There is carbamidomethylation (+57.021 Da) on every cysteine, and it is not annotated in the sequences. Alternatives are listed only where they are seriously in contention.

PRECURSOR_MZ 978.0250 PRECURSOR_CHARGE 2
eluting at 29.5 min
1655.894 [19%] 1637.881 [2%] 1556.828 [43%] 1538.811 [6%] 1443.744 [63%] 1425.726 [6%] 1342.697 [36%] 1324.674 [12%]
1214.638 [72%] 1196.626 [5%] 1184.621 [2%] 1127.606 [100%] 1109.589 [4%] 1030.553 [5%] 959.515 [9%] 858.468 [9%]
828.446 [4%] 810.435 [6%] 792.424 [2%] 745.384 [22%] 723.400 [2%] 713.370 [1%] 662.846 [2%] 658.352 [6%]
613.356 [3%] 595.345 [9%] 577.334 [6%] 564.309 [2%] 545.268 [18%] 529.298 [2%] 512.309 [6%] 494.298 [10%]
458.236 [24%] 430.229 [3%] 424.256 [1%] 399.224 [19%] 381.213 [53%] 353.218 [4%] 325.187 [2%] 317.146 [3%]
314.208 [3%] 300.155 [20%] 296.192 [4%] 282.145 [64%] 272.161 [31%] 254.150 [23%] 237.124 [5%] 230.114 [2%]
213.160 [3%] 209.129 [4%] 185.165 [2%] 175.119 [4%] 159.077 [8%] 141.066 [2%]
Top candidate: GEIVLTQSPATLSLSPGER
Confidence in the match: high
PTMs: none
Backbone bonds with an ion: 14 of 18
Precursor neutral mass: 1954.035 Da
Termini: one end was not made by the enzyme
Order not fixed by the main ion series: G1-I3, P16-E18
Assignments: y11 = 1127.606, y12 = 1214.638, b3-H2O = 282.145, y14 = 1443.744, b4-H2O = 381.213, y15 = 1556.828, y13 = 1342.697, a3 = 272.161, y4 = 458.236, y7 = 745.384, b3 = 300.155, b4 = 399.224, y16 = 1655.894, y5 = 545.268, y13-H2O = 1324.674, b5-H2O = 494.298, b6-H2O = 595.345, y8 = 858.468, y9 = 959.515, a2 = 159.077, b8-H2O = 810.435, b5 = 512.309, y14-H2O = 1425.726, y15-H2O = 1538.811, y6 = 658.352, y12-H2O = 1196.626, y10 = 1030.553, b8 = 828.446, y1 = 175.119, y11-H2O = 1109.589, internal IV = 213.160, internal TQS = 317.146, internal LTQS = 430.229, b6 = 613.356, internal VLT = 314.208, internal TQ = 230.114, y16-H2O = 1637.881, y11++ = 564.309, internal IV-CO = 185.165, y13-H2O++ = 662.846, b7-H2O = 723.400, y14-H2O++ = 713.370

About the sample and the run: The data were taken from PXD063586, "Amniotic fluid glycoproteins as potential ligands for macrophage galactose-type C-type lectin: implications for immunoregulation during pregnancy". Taxon: Homo sapiens. Sample details: material: amniotic fluid. Proteins were proteolysed with trypsin. Measured on Orbitrap Exploris 480.